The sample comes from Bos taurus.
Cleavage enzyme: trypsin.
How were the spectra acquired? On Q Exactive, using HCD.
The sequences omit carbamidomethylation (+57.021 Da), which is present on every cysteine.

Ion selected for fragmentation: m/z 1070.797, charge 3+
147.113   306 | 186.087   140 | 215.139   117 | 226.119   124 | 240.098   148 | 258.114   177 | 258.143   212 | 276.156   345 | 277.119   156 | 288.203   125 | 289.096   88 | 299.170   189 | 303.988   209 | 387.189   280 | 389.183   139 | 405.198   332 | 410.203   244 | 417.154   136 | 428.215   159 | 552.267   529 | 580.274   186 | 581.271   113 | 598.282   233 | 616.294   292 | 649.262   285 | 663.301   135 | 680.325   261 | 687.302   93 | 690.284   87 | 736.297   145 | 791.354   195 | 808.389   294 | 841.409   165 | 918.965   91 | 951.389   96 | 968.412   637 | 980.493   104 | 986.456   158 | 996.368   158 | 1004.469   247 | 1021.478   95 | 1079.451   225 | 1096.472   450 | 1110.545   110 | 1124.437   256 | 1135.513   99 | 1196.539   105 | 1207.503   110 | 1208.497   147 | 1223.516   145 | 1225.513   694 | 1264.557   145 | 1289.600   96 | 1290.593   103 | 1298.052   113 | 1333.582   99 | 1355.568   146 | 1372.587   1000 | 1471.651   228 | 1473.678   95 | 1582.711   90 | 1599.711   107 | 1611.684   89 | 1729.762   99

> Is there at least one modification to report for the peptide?
No, none to report.

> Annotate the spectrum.
147.11 = y1, 276.16 = y2, 405.20 = y3, 552.27 = y4, 680.33 = y5, 808.39 = y6, 968.41 = y7, 1096.47 = y8, 1225.51 = y9, 1372.59 = y10, 1471.65 = y11, 1599.71 = y12, 1298.05 = y20²⁺, 428.22 = b4, 616.29 = b6, 841.41 = b8, 1004.47 = b9, 1135.51 = b10, 1264.56 = b11, 1611.68 = b14, 258.14 = y2-H2O, 387.19 = y3-H2O, 663.30 = y5-NH3, 791.35 = y6-NH3, 951.39 = y7-NH3, 1079.45 = y8-NH3, 1207.50 = y9-H2O, 1208.50 = y9-NH3, 1355.57 = y10-NH3, 410.20 = b4-H2O, 598.28 = b6-H2O, 986.46 = b9-H2O, 1333.58 = b12-H2O, 215.14 = a2, 186.09 = internal-GQ, 226.12 = internal-PQ, 277.12 = internal-FE, 289.10 = internal-QC, 299.17 = internal-LGQ, 389.18 = internal-PQY, 417.15 = internal-QCQ, 649.26 = internal-PQYME, 736.30 = internal-PQYMES

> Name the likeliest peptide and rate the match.
1. ELGQSTPQYMESMEQVFEQCQQFEEK (very strong)

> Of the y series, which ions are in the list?
y1, y2, y3, y4, y5, y6, y7, y8, y9, y10, y11, y12 and y20.

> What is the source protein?
Protein kinase C and casein kinase substrate in neurons 2 (PACSIN2, Q1RMR9), residues 214 to 239.

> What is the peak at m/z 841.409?
m/z: 841.409 | Ion: b8 | Description: the first 8 residues (ELGQSTPQ), charge 1+